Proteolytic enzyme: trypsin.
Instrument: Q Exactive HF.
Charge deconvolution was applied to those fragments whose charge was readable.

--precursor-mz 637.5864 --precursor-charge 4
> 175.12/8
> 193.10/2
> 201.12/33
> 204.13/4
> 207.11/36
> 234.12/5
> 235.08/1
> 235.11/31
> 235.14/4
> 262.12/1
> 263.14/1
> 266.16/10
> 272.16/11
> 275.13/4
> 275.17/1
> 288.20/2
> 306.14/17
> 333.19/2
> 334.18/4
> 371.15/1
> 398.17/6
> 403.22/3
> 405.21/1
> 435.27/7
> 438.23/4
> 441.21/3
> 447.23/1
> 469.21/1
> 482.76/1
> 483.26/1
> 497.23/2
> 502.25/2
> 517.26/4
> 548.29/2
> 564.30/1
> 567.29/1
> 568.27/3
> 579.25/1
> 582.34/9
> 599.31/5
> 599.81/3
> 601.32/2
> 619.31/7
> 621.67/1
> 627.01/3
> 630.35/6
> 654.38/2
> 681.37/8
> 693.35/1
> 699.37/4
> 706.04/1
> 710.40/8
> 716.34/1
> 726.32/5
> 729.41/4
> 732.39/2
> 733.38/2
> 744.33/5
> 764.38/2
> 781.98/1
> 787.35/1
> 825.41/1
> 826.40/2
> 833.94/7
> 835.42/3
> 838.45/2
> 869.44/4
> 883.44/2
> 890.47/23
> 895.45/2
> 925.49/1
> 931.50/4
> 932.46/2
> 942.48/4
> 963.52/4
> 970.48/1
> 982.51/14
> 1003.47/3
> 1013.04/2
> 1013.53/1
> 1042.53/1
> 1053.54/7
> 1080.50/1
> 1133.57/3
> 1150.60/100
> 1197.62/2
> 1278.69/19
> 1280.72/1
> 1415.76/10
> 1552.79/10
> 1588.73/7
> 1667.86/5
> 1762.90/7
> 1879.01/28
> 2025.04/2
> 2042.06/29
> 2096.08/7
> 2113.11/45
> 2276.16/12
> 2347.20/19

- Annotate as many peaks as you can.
  y1 +R: 175.12
y2 +I: 288.20
y3 +F: 435.27
y4 +F: 582.34
y5 +Q: 710.40
y6 +Q: 838.45
y7 +S: 925.49
y8 +G: 982.51
y9 +A: 1053.54
y10 +P: 1150.60
y11 +K: 1278.69
y12 +H: 1415.76
y13 +H: 1552.79
y14^2 +N: 833.94
y15^2 +I: 890.47
y16 +V: 1879.01
y16^3: 627.01
y17 +Y: 2042.06
y17^3: 681.37
y18 +A: 2113.11
y19 +Y: 2276.16
y20 +A: 2347.20
b2 +SL: 201.12
b3 +A: 272.16
b12^2: 699.37
y8-H2O^2: 482.76
y10-NH3: 1133.57
y10-NH3^2: 567.29
y14-NH3^2: 825.41
y15-NH3: 1762.90
y16-NH3^2: 931.50
y17-NH3: 2025.04
y17-NH3^2: 1013.04
b19-NH3: 2096.08
AY-CO internal: 207.11
AY internal: 235.11
HK internal: 266.16
HH internal: 275.13
AYA internal: 306.14
AYV internal: 334.18
YAY internal: 398.17
HHK internal: 403.22
PAGSQ internal: 441.21
AYAY internal: 469.21
INHH internal: 502.25
NHHK internal: 517.26

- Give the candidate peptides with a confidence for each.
  SLAYAYVINHHKPAGSQQFFIR
Probability correct: 99%